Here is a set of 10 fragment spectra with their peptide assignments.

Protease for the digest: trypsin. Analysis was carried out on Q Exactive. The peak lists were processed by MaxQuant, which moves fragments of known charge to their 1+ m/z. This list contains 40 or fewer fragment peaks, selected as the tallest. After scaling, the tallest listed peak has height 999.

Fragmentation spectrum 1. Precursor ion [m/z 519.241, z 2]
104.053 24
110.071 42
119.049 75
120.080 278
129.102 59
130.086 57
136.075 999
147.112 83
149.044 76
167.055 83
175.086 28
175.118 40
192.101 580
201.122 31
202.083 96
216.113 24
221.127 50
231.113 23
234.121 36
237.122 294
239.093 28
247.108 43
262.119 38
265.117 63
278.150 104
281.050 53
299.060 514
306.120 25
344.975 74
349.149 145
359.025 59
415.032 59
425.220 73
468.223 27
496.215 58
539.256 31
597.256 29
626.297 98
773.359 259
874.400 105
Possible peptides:
#1 YTFSNFMK: very high
Modified residues: none
Formula: C49H68N10O13S
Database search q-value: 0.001
Residues whose order the peaks leave open: none
What each peak is:
- 136.075: imm(Y)
- 237.122: a2
- 120.080: imm(F)
- 773.359: y6
- 349.149: int FSN
- 874.400: y7
- 278.150: y2
- 626.297: y5
- 202.083: int SN
- 147.112: y1
- 425.220: y3
- 265.117: b2
- 129.102: y1-H2O
- 496.215: int FSNF
- 130.086: y1-NH3
- 247.108: b2-H2O
- 262.119: int NF
- 234.121: int NF-CO
- 539.256: y4
- 104.053: imm(M)

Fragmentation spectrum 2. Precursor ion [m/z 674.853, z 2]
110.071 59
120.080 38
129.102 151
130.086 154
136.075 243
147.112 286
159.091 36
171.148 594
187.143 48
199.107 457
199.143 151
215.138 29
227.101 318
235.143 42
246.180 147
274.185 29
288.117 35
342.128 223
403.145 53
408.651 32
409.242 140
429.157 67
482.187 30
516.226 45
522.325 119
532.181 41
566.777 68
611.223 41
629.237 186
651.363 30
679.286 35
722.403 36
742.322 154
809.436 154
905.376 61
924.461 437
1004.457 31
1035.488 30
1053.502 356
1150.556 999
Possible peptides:
#1 VVPEDSAEIYVK: very high
Modified residues: none
Formula: C61H97N13O21
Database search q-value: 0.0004
Residues whose order the peaks leave open: none
What each peak is:
- 1150.556: y10
- 171.148: a2
- 199.107: int PE-CO
- 924.461: y8
- 1053.502: y9
- 227.101: int PE
- 147.112: y1
- 136.075: imm(Y)
- 342.128: int PED
- 629.237: int PEDSAE
- 130.086: y1-NH3
- 809.436: y7
- 129.102: y1-H2O
- 199.143: b2
- 246.180: y2
- 409.242: y3
- 522.325: y4
- 566.777: y10-H2O^2
- 429.157: int PEDS
- 403.145: int EDSA
- 722.403: y6
- 288.117: int SAE
- 651.363: y5
- 1035.488: y9-H2O

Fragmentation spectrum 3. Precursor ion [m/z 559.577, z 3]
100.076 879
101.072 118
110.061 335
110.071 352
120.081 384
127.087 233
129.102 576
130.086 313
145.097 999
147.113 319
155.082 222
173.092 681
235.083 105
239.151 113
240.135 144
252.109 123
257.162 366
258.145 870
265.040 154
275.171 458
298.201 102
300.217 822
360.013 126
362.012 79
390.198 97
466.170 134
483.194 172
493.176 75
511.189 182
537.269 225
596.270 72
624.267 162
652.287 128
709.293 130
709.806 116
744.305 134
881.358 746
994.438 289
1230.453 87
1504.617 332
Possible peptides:
#1 ATSGDNHLGGDDFDQK: very high
Modified residues: none
Formula: C68H101N21O29
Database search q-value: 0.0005
Residues whose order the peaks leave open: A1-T2, G4-H7, G9-D11
What each peak is:
- 145.097: a2
- 258.145: y2-NH3
- 881.358: y8
- 173.092: b2
- 129.102: y1-H2O
- 275.171: y2
- 120.081: imm(F)
- 257.162: y2-H2O
- 110.071: imm(H)
- 1504.617: y14
- 147.113: y1
- 130.086: y1-NH3
- 994.438: y9
- 537.269: y4
- 155.082: b2-H2O
- 744.305: y14-NH3^2
- 709.293: y13^2
- 652.287: y5
- 252.109: int NH
- 101.072: imm(Q)
- 390.198: y3

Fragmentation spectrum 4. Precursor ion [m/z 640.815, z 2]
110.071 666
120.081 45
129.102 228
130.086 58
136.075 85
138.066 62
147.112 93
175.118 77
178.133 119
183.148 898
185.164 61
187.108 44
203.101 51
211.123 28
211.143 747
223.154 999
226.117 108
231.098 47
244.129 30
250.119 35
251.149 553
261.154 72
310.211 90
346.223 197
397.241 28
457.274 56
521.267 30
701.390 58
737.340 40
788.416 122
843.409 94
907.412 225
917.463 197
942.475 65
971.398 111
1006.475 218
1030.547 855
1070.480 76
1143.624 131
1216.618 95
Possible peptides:
#1 PLVSM[Oxidation]TDM[Oxidation]LNK: very high
Modified residues: oxidation on M5 and oxidation on M8
Formula: C53H93N13O19S2
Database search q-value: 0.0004
Residues whose order the peaks leave open: P1-L2, T6-D7, M8-L9
What each peak is:
- 183.148: a2
- 211.143: b2
- 129.102: y1-H2O
- 907.412: y8-CH4SO
- 1006.475: y9-CH4SO
- 147.112: y1
- 310.211: b3
- 1070.480: y9
- 261.154: y2
- 130.086: y1-NH3
- 457.274: y4-CH4SO
- 737.340: y6
- 244.129: y2-NH3
- 521.267: y4
- 397.241: b4

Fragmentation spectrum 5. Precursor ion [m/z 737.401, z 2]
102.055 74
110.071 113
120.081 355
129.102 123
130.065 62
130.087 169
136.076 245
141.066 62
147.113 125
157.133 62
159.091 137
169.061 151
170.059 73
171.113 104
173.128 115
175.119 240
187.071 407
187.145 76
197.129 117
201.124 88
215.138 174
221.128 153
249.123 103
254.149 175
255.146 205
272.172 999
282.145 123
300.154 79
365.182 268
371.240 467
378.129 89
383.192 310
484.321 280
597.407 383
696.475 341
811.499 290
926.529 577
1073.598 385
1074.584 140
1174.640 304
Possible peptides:
#1 EGLTFDDVLLVPR: very high
Modified residues: none
Formula: C67H108N16O21
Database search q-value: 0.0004
Residues whose order the peaks leave open: E1-G2
What each peak is:
- 272.172: y2
- 926.529: y8
- 371.240: y3
- 187.071: b2
- 1073.598: y9
- 597.407: y5
- 120.081: imm(F)
- 696.475: y6
- 383.192: b4-H2O
- 1174.640: y10
- 811.499: y7
- 484.321: y4
- 175.119: y1
- 255.146: y2-NH3
- 215.138: int LT
- 221.128: int TF-CO
- 169.061: b2-H2O
- 282.145: b3-H2O
- 197.129: int VP
- 171.113: int GL
- 249.123: int TF
- 378.129: int FDD
- 300.154: b3
- 187.145: int LT-CO
- 102.055: a1

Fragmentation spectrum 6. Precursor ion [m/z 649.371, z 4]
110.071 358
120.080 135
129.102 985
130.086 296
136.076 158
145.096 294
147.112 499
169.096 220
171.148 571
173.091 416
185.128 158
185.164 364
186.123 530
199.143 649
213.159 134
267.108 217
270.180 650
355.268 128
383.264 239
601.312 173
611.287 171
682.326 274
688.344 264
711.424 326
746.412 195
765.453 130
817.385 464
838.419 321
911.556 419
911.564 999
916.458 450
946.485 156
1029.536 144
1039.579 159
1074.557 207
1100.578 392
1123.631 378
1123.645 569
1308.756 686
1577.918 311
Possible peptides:
#1 LVEHPAVAEAGVIGKPDPVRGEIIK: high
Modified residues: none
Formula: C117H196N32O34
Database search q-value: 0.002
Residues whose order the peaks leave open: L1-V2, E3-V7, A8-E9, G14-K15, P16-D17, P18-I24
What each peak is:
- 911.564: y8
- 129.102: y1-H2O
- 1308.756: y12
- 270.180: int GVI
- 1123.645: y10
- 147.112: y1
- 185.164: a2
- 110.071: imm(H)
- 711.424: y13^2
- 1577.918: y15
- 130.086: y1-NH3
- 1074.557: b11
- 746.412: b7
- 946.485: b9
- 213.159: b2
- 355.268: y3-H2O

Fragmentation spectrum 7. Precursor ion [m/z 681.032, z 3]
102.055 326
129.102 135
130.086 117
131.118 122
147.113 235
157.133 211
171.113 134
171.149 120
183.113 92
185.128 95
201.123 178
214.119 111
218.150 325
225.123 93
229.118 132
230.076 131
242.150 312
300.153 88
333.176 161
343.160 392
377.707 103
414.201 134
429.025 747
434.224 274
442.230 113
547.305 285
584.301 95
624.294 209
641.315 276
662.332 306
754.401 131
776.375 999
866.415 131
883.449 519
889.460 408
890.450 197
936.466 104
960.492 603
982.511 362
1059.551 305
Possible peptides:
#1 IQNVEGIEVVAINDLTDAK: very high
Modified residues: none
Formula: C88H149N23O32
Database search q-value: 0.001
Residues whose order the peaks leave open: I1-Q2, N3-E5
What each peak is:
- 776.375: y7
- 960.492: y9
- 883.449: b8
- 889.460: y8
- 343.160: int NVE
- 982.511: b9
- 102.055: imm(E)
- 218.150: y2
- 242.150: b2
- 662.332: y6
- 1059.551: y10
- 547.305: y5
- 641.315: b6
- 434.224: y4
- 147.113: y1
- 157.133: int AI-CO
- 624.294: b6-NH3
- 201.123: y2-NH3
- 333.176: y3
- 129.102: y1-H2O
- 171.113: int GI
- 229.118: int VE
- 754.401: b7
- 866.415: b8-NH3
- 230.076: int ND
- 130.086: y1-NH3
- 214.119: int NV
- 584.301: b5
- 185.128: int AI
- 225.123: b2-NH3
- 300.153: int EGI

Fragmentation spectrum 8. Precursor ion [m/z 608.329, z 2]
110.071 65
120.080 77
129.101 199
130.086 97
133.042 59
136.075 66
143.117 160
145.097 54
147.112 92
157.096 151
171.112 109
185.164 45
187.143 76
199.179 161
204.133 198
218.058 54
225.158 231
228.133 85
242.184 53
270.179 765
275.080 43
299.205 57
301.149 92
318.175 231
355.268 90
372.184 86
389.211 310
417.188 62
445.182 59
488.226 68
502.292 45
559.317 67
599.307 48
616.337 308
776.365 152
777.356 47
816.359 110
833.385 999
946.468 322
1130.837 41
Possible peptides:
#1 VGIIGC[Carbamidomethyl]GGIANGK: very high
Modified residues: carbamidomethylation on C6
Formula: C51H90N16O16S
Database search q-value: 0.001
Residues whose order the peaks leave open: V1-G2
What each peak is:
- 833.385: y9
- 270.179: b3
- 946.468: y10
- 389.211: y4
- 616.337: y7
- 318.175: y3
- 129.101: a2
- 204.133: y2
- 143.117: int GI-CO
- 776.365: y8
- 157.096: b2
- 816.359: y9-NH3
- 171.112: int GI
- 130.086: y1-NH3
- 301.149: y3-NH3
- 147.112: y1
- 372.184: y4-NH3
- 228.133: int GGI
- 559.317: y6
- 133.042: imm(C(cam))
- 218.058: int GC[Carbamidomethyl]
- 242.184: a3
- 599.307: y7-NH3
- 502.292: y5
- 275.080: int GC[Carbamidomethyl]G

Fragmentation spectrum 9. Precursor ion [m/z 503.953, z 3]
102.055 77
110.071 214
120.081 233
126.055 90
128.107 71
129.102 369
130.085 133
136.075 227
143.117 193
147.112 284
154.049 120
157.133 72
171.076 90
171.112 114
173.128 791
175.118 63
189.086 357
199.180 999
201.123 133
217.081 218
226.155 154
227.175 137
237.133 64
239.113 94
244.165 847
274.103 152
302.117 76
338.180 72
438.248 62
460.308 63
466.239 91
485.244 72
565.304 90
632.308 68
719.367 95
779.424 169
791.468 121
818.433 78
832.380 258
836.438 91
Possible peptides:
#1 LIGAVTHVFVNDPK: high
Modified residues: none
Formula: C70H112N18O19
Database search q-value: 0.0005
Residues whose order the peaks leave open: G3-H7, F9-D12
What each peak is:
- 199.180: a2
- 244.165: y2
- 173.128: int VT-CO
- 129.102: y1-H2O
- 147.112: y1
- 120.081: imm(F)
- 110.071: imm(H)
- 143.117: int IG-CO
- 226.155: y2-H2O
- 227.175: b2
- 130.085: y1-NH3
- 201.123: int VT
- 791.468: b8
- 171.112: int IG
- 719.367: y6
- 239.113: int TH
- 818.433: y7
- 485.244: int THVF
- 338.180: int VTH
- 237.133: int HV

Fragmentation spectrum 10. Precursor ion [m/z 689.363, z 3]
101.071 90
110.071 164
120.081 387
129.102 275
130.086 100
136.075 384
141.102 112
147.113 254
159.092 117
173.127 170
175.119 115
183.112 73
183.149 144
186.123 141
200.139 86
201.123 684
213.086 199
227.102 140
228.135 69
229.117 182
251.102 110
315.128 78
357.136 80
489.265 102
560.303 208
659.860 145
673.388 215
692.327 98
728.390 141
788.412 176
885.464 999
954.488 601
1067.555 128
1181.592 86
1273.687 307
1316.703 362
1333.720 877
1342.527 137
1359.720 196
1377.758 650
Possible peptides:
#1 DLTERLPEINPDLADQVK: very high
Modified residues: none
Formula: C89H148N24O32
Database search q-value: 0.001
Residues whose order the peaks leave open: D1-L2, T3-L6, P7-E8, I9-N10, D15-V17
What each peak is:
- 885.464: y8
- 201.123: a2
- 954.488: b8
- 129.102: y1-H2O
- 147.113: y1
- 673.388: y6
- 560.303: y5
- 229.117: b2
- 788.412: y7
- 728.390: b6
- 489.265: y4
- 130.086: y1-NH3
- 101.071: imm(Q)
- 315.128: int ADQ